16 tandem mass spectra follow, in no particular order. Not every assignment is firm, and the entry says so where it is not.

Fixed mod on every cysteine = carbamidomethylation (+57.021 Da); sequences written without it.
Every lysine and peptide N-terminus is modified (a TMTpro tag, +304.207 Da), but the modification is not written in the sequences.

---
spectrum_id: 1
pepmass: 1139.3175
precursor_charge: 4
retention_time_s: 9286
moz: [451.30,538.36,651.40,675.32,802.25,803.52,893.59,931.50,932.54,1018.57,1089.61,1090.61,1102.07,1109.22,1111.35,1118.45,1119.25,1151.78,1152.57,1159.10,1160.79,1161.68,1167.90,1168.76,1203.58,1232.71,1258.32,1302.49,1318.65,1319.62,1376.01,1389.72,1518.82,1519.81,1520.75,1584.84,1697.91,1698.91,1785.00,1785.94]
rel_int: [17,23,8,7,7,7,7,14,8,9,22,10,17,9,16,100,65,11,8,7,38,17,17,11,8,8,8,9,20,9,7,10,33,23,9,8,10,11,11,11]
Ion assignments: [(451.30, "y1"), (538.36, "y2"), (651.40, "y3"), (675.32, "b3"), (803.52, "b4"), (893.59, "y5"), (931.50, "b5"), (932.54, "b5 iso1"), (1018.57, "b6"), (1089.61, "b7"), (1090.61, "b7 iso1"), (1102.07, "b20-H2O²⁺"), (1111.35, "b20²⁺"), (1118.45, "y17²⁺"), (1151.78, "b21-H2O²⁺"), (1160.79, "b21²⁺"), (1167.90, "y18²⁺"), (1203.58, "b9"), (1318.65, "b10"), (1319.62, "b10 iso1"), (1376.01, "y22²⁺"), (1389.72, "b11"), (1518.82, "y26²⁺ or b12")]
Call: LEQQQSAGGDAEGGGDDGDEVPQIDAYELLEAVEILSK, 0.90
Formula: C182[13C]14H311N45[15N]4O74 | Precursor error: -0.5 ppm | Matched intensity: 64% | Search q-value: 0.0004 | Organism: Homo sapiens | Order not fixed by the main ion series: L1-Q3, E12-D16, D17-E20, P22-V33, E34-I35

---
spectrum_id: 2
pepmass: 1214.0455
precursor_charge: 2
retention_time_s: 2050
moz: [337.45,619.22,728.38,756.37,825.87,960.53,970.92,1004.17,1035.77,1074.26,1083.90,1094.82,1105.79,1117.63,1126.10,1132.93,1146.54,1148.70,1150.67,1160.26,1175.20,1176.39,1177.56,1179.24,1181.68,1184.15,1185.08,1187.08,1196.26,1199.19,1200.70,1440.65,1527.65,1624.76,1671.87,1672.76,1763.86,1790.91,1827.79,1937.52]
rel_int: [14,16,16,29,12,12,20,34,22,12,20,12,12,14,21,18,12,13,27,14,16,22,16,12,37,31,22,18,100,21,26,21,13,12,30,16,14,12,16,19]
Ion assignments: [(619.22, "b3"), (728.38, "y7"), (756.37, "b4"), (1035.77, "y10"), (1200.70, "b10-H2O"), (1440.65, "y15"), (1527.65, "y16"), (1624.76, "b14-H2O"), (1671.87, "y18"), (1672.76, "y18 iso1"), (1790.91, "y19-H2O"), (1827.79, "b16")]
Call: GEQHGSSSGSSSSYGQHGSGSR, 0.90
Formula: C89[13C]7H148N32[15N]2O40 | Precursor error: -0.1 ppm | Matched intensity: 28% | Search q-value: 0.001 | Organism: Homo sapiens | Order not fixed by the main ion series: G1-Q3, G5-S6, S8-S12, S13-G15, H17-R22

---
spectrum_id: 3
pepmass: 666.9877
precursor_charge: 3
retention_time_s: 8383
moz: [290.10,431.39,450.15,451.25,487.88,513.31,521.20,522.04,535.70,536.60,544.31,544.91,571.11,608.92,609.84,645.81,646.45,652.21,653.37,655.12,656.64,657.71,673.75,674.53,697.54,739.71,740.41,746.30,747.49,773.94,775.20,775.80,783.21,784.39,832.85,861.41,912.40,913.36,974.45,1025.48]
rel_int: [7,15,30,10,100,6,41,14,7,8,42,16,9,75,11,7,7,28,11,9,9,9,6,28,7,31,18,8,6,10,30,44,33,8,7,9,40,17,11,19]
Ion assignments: [(290.10, "y2"), (431.39, "b6²⁺"), (450.15, "y3"), (451.25, "y3 iso1"), (487.88, "b7²⁺"), (513.31, "y8²⁺"), (521.20, "y4"), (522.04, "y4 iso1"), (544.31, "b8²⁺ or b3-H2O"), (608.92, "b9²⁺"), (652.21, "y5"), (653.37, "y5 iso1"), (674.53, "b10²⁺"), (739.71, "b11²⁺"), (775.80, "b12²⁺"), (783.21, "y6"), (784.39, "y6 iso1"), (861.41, "b6"), (912.40, "y7"), (913.36, "y7 iso1"), (974.45, "b7"), (1025.48, "y8")]
Call: GEAGQNLLEMMACDR, 0.99
Formula: C74[13C]7H136N22[15N]2O28S3 | Precursor error: +6.0 ppm | Matched intensity: 77% | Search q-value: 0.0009 | Order not fixed by the main ion series: G1-N6, D14-R15

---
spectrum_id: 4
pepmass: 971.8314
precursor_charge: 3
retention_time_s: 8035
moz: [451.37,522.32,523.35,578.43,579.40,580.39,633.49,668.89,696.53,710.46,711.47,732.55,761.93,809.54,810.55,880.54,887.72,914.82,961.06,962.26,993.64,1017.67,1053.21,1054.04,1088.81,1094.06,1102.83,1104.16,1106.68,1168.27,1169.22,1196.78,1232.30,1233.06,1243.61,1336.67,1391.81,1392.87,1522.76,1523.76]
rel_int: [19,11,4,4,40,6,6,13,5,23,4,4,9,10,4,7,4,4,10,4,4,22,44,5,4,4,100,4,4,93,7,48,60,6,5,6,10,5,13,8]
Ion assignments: [(451.37, "y1"), (522.32, "y2"), (523.35, "y2 iso1"), (579.40, "y3"), (580.39, "y3 iso1"), (633.49, "b8²⁺"), (668.89, "b9²⁺"), (696.53, "y11²⁺"), (710.46, "y4"), (711.47, "y4 iso1"), (761.93, "b10²⁺"), (809.54, "y5"), (880.54, "y6"), (961.06, "b14²⁺"), (993.64, "y7"), (1017.67, "b15²⁺"), (1053.21, "b16²⁺"), (1102.83, "b17²⁺"), (1168.27, "b18²⁺"), (1196.78, "b19²⁺"), (1232.30, "b20²⁺"), (1336.67, "b9"), (1391.81, "y11"), (1392.87, "y11 iso1"), (1522.76, "b10"), (1523.76, "b10 iso1")]
Call: HLCGDTNYAWPTAEIAVMGAK, 0.99
Formula: C117[13C]14H203N29[15N]4O37S2 | Precursor error: -3.0 ppm | Matched intensity: 90% | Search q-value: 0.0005 | Organism: Homo sapiens | Order not fixed by the main ion series: H1-Y8, P11-E14

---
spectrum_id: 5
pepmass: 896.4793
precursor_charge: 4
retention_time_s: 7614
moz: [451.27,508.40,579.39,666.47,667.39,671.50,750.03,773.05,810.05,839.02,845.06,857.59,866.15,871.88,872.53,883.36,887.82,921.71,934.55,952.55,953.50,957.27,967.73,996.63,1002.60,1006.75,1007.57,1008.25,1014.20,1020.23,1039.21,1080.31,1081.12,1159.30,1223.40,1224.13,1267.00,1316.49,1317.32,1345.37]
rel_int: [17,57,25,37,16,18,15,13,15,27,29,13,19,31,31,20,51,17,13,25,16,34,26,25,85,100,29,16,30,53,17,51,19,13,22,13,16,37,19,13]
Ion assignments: [(451.27, "y1"), (508.40, "y2"), (579.39, "y3"), (666.47, "y4"), (667.39, "y4 iso1"), (750.03, "b7²⁺"), (857.59, "b9²⁺"), (871.88, "y15²⁺"), (921.71, "b11²⁺"), (934.55, "y7-H2O"), (952.55, "y7"), (953.50, "y7 iso1"), (957.27, "b12²⁺"), (1006.75, "b13²⁺"), (1080.31, "b14²⁺"), (1159.30, "b16²⁺"), (1223.40, "b17²⁺"), (1267.00, "b18²⁺ or y10"), (1316.49, "b19²⁺")]
Call: DKNFQWANTGAAVFGTQSVGTQSAGK, 0.99
Formula: C140[13C]21H251N37[15N]6O48 | Precursor error: -4.7 ppm | Matched intensity: 49% | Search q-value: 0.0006 | Organism: Homo sapiens | Order not fixed by the main ion series: D1-A7, N8-T9, G10-A11, G15-T16, S18-V19, G20-Q22

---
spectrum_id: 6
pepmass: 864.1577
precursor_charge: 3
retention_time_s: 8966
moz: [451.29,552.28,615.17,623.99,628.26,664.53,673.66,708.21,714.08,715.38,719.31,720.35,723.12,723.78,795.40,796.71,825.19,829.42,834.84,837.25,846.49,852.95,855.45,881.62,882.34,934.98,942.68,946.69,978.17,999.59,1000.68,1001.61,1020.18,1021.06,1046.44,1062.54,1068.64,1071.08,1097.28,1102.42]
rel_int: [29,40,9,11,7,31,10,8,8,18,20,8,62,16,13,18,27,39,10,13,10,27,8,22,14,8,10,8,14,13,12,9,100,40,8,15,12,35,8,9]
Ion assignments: [(451.29, "y1"), (552.28, "y2"), (623.99, "b9²⁺"), (673.66, "b10²⁺"), (714.08, "b11-H2O²⁺"), (715.38, "y3"), (719.31, "b4"), (720.35, "b4 iso1"), (723.12, "b11²⁺"), (796.71, "b12²⁺"), (825.19, "b13²⁺"), (829.42, "y4"), (881.62, "b14²⁺"), (999.59, "y6"), (1020.18, "b16²⁺")]
Call: DSVIPTLESVVFGINYTK, 0.90
Formula: C107[13C]14H194N22[15N]4O35 | Precursor error: -1.5 ppm | Matched intensity: 55% | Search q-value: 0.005 | Organism: Homo sapiens | Order not fixed by the main ion series: D1-I4, P5-S9

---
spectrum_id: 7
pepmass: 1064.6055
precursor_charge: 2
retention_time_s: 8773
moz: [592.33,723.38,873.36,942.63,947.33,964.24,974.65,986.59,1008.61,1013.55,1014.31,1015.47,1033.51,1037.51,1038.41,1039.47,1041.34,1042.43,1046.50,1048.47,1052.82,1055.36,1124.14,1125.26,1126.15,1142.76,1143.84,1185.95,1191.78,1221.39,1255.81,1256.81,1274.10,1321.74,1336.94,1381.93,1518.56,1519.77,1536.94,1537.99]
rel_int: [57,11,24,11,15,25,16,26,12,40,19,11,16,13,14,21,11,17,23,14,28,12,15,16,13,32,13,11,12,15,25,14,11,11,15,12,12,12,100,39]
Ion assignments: [(592.33, "b3"), (986.59, "b7"), (1142.76, "y10"), (1143.84, "y10 iso1"), (1255.81, "y11"), (1256.81, "y11 iso1"), (1536.94, "y14"), (1537.99, "y14 iso1")]
Call: TADPAILPNVLICLASR, 0.60

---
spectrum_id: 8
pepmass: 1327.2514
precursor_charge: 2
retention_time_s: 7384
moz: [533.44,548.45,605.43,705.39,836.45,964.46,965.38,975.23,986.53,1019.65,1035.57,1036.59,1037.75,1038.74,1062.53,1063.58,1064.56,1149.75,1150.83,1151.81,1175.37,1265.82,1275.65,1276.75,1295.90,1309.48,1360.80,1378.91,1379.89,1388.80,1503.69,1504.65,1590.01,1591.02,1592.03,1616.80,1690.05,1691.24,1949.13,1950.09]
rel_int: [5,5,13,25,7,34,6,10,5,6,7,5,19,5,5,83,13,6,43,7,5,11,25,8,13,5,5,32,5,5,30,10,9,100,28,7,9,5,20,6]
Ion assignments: [(533.44, "b2"), (548.45, "y2"), (605.43, "y3"), (705.39, "b4"), (836.45, "b5"), (964.46, "b6"), (965.38, "b6 iso1"), (975.23, "y12²⁺"), (1019.65, "y4-H2O"), (1035.57, "a7"), (1037.75, "y4"), (1038.74, "y4 iso1"), (1063.58, "b7"), (1064.56, "b7 iso1"), (1150.83, "y5"), (1151.81, "y5 iso1"), (1265.82, "y6"), (1275.65, "b9"), (1276.75, "b9 iso1"), (1378.91, "y7"), (1379.89, "y7 iso1"), (1388.80, "b10"), (1503.69, "b11"), (1504.65, "b11 iso1"), (1591.02, "y9"), (1592.03, "y9 iso1"), (1616.80, "b12"), (1690.05, "y10"), (1691.24, "y10 iso1"), (1949.13, "y12"), (1950.09, "y12 iso1")]
Call: VEGDMQVPDLDIKGPK, 0.99
Formula: C99[13C]21H200N22[15N]6O35S | Precursor error: -3.6 ppm | Matched intensity: 91% | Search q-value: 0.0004 | Organism: Homo sapiens | Order not fixed by the main ion series: V1-E2, G3-D4, P8-D9, P15-K16

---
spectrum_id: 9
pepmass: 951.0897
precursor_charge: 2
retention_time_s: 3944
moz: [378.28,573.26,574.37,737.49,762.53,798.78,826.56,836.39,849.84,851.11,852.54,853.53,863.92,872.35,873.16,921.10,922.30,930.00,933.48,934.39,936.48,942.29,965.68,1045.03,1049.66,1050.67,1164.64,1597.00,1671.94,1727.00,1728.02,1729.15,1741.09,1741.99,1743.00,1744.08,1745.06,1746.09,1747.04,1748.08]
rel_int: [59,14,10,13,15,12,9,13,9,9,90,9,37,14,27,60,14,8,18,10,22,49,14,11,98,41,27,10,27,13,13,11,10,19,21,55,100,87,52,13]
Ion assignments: [(737.49, "b1"), (852.54, "b2"), (853.53, "b2 iso1"), (863.92, "b7²⁺"), (936.48, "y5"), (942.29, "precursor-H2O²⁺"), (965.68, "b3"), (1049.66, "y6"), (1050.67, "y6 iso1"), (1164.64, "y7"), (1727.00, "b7"), (1728.02, "b7 iso1")]
Call: KDISQNKR, 0.99
Formula: C64[13C]21H148N18[15N]6O23 | Precursor error: -1.4 ppm | Matched intensity: 37% | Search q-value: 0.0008 | Order not fixed by the main ion series: S4-K7

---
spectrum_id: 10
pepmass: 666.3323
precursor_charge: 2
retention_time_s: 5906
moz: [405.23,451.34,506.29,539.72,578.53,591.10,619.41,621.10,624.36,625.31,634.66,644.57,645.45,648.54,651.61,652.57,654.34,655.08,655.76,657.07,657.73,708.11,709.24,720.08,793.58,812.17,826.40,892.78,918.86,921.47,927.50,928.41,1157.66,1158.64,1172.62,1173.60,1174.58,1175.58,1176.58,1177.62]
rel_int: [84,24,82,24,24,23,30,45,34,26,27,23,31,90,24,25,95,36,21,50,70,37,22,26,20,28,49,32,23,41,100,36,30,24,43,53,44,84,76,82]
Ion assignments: [(405.23, "y3"), (624.36, "a3"), (652.57, "b3"), (657.73, "precursor-H2O²⁺"), (793.58, "y6"), (927.50, "b5"), (928.41, "b5 iso1"), (1157.66, "b7"), (1158.64, "b7 iso1")]
Call: SFLCDTER, 0.90
Formula: C50[13C]7H91N13[15N]2O19S | Precursor error: -0.9 ppm | Matched intensity: 24% | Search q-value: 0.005 | Organism: Homo sapiens | Order not fixed by the main ion series: S1-F2, C4-D5, T6-E7

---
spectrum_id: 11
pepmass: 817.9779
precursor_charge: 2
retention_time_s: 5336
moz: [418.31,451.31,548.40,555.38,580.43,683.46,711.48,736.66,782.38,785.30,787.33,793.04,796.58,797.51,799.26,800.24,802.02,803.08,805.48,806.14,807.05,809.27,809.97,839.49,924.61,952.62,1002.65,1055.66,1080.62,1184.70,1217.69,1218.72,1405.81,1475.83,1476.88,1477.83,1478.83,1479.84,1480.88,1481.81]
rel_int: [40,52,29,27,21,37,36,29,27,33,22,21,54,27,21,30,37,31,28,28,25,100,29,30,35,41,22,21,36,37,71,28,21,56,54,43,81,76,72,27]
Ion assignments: [(418.31, "b1"), (451.31, "y1"), (555.38, "b2"), (580.43, "y2"), (683.46, "b3"), (711.48, "y3"), (796.58, "b4"), (797.51, "b4 iso1"), (809.27, "precursor-H2O²⁺"), (839.49, "y4"), (924.61, "b5"), (952.62, "y5"), (1055.66, "b6"), (1080.62, "y6"), (1184.70, "b7"), (1217.69, "y7"), (1218.72, "y7 iso1")]
Call: LHQLQMEK, 0.99
Formula: C60[13C]14H125N15[15N]4O19S | Precursor error: -3.6 ppm | Matched intensity: 45% | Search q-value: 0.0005 | Organism: Homo sapiens | Order not fixed by the main ion series: none

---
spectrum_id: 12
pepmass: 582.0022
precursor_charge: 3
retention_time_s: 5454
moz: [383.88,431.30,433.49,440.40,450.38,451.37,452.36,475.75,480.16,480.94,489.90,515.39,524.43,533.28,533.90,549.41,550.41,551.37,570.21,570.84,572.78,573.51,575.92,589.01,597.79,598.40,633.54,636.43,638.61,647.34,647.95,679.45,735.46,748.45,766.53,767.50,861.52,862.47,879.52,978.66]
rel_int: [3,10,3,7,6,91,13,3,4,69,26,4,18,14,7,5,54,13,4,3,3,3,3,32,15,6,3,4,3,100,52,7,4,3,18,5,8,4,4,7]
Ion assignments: [(383.88, "y4²⁺"), (431.30, "b6-H2O²⁺"), (440.40, "b6²⁺"), (451.37, "y1"), (452.36, "y1 iso1"), (480.94, "b7-H2O²⁺"), (489.90, "b7²⁺"), (524.43, "b8-H2O²⁺"), (533.28, "b8²⁺"), (550.41, "y2"), (551.37, "y2 iso1"), (589.01, "b9-H2O²⁺"), (597.79, "b9²⁺"), (636.43, "b3"), (647.34, "b10²⁺"), (679.45, "y3"), (735.46, "b4"), (766.53, "y4"), (767.50, "y4 iso1"), (861.52, "b6-H2O"), (862.47, "b6-H2O iso1"), (879.52, "b6"), (978.66, "b7")]
Call: TTEVGSVSEVK, 0.99
Formula: C63[13C]14H132N14[15N]4O26 | Precursor error: -3.6 ppm | Matched intensity: 82% | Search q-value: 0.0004 | Organism: Homo sapiens | Order not fixed by the main ion series: T1-E3, G5-S6

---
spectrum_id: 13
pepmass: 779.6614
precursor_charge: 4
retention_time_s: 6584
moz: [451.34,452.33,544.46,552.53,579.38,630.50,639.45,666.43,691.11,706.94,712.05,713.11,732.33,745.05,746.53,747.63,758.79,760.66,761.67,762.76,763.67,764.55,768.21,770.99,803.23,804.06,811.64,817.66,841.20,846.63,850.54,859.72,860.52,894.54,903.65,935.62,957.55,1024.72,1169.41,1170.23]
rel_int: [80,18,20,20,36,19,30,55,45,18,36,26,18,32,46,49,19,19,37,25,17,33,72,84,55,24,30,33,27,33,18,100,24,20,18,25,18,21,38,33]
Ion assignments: [(451.34, "y1"), (452.33, "y1 iso1"), (579.38, "y2"), (666.43, "y3"), (803.23, "b11²⁺"), (850.54, "b12-H2O²⁺"), (859.72, "b12²⁺"), (894.54, "y5"), (1024.72, "b15²⁺"), (1169.41, "b18²⁺")]
Call: RAELVCLNNTEISENSSDLSQK, 0.90
Formula: C117[13C]14H221N33[15N]4O47S | Precursor error: +1.7 ppm | Matched intensity: 32% | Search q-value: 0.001 | Organism: Homo sapiens | Order not fixed by the main ion series: R1-E11, S13-N15

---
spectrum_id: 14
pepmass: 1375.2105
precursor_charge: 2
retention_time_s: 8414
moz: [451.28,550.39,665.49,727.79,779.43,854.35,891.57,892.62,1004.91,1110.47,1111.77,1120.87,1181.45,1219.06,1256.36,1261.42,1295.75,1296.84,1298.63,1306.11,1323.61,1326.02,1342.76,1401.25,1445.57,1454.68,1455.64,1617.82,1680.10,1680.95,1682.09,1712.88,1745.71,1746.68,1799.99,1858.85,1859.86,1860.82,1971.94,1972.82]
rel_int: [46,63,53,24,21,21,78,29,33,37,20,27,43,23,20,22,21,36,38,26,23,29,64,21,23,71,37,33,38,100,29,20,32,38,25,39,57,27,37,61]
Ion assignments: [(451.28, "y1"), (550.39, "y2"), (665.49, "y3"), (854.35, "b4"), (891.57, "y5"), (892.62, "y5 iso1"), (1110.47, "b6"), (1295.75, "y8"), (1454.68, "b9"), (1455.64, "b9 iso1"), (1617.82, "b10"), (1745.71, "b11"), (1746.68, "b11 iso1"), (1858.85, "b12"), (1971.94, "b13")]
Call: CEMEQQSQEYQILLDVK, 0.99
Formula: C106[13C]14H195N25[15N]4O39S2 | Precursor error: +3.8 ppm | Matched intensity: 43% | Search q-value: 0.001 | Organism: Homo sapiens | Order not fixed by the main ion series: C1-E4, S7-E9

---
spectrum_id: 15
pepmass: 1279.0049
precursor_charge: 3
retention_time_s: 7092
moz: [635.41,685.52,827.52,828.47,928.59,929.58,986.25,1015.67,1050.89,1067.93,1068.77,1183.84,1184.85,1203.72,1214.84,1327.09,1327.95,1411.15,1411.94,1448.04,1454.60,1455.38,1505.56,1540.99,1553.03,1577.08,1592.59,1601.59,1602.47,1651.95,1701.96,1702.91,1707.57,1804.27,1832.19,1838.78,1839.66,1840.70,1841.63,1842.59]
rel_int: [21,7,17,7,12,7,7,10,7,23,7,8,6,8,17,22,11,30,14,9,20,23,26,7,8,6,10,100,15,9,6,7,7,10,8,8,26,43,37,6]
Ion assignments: [(635.41, "b3"), (685.52, "y3"), (827.52, "y5"), (828.47, "y5 iso1"), (928.59, "b6"), (929.58, "b6 iso1"), (986.25, "y15²⁺"), (1015.67, "b7"), (1050.89, "y16²⁺"), (1067.93, "b17²⁺ or y27³⁺"), (1183.84, "b9"), (1184.85, "b9 iso1"), (1327.09, "y21²⁺"), (1411.15, "y23²⁺"), (1454.60, "y24²⁺"), (1701.96, "y13"), (1702.91, "y13 iso1")]
Call: TQTPPVSPAPQPTEERLPSSPVYEDAASFK, 0.90
Formula: C159[13C]14H270N38[15N]4O55 | Precursor error: -1.1 ppm | Matched intensity: 35% | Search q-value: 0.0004 | Organism: Homo sapiens | Order not fixed by the main ion series: T1-T3, P4-V6, P8-A9, P10-E14, R16-L17, P18-D25, S28-K30

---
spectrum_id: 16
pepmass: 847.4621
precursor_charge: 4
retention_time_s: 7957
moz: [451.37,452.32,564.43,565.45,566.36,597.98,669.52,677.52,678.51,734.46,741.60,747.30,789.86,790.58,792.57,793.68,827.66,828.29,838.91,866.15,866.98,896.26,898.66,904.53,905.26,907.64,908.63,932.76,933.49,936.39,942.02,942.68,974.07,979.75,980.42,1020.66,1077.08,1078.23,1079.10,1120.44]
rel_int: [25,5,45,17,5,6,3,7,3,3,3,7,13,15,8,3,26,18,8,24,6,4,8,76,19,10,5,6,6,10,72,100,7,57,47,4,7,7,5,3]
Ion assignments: [(451.37, "y1"), (452.32, "y1 iso1"), (564.43, "y2"), (565.45, "y2 iso1"), (677.52, "y3"), (678.51, "y3 iso1"), (734.46, "b4"), (789.86, "b16³⁺ or y11-H2O²⁺"), (792.57, "y4"), (793.68, "y4 iso1"), (827.66, "b17³⁺"), (866.15, "b18³⁺"), (896.26, "b11²⁺"), (904.53, "b19³⁺"), (907.64, "y5"), (908.63, "y5 iso1"), (942.02, "b20³⁺"), (979.75, "b21³⁺"), (1020.66, "y6")]
Call: ACVVHGSDLKDMTSEQLDDILK, 0.99
Formula: C127[13C]21H247N31[15N]6O47S2 | Precursor error: +4.4 ppm | Matched intensity: 58% | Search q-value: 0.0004 | Organism: Homo sapiens | Order not fixed by the main ion series: A1-V4, H5-D11, M12-Q16

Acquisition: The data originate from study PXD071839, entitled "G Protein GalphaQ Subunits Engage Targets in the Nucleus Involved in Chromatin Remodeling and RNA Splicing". The sample is from Homo sapiens. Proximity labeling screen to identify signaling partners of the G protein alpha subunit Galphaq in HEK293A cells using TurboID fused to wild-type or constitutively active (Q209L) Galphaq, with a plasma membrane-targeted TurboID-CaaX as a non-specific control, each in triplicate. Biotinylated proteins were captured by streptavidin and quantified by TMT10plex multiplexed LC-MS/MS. Experimental condition: strain: HEK293A; material: cells; extract: streptavidin pulldown of biotinylated proteins; multiplexed conditions: Galphaq(Q209L)-TurboID, Galphaq(wild type)-TurboID, TurboID-CaaX control. Proteins were proteolysed with trypsin. Acquired on Orbitrap Fusion with CID. Fragment masses are of low resolution, good to about 0.5 m/z.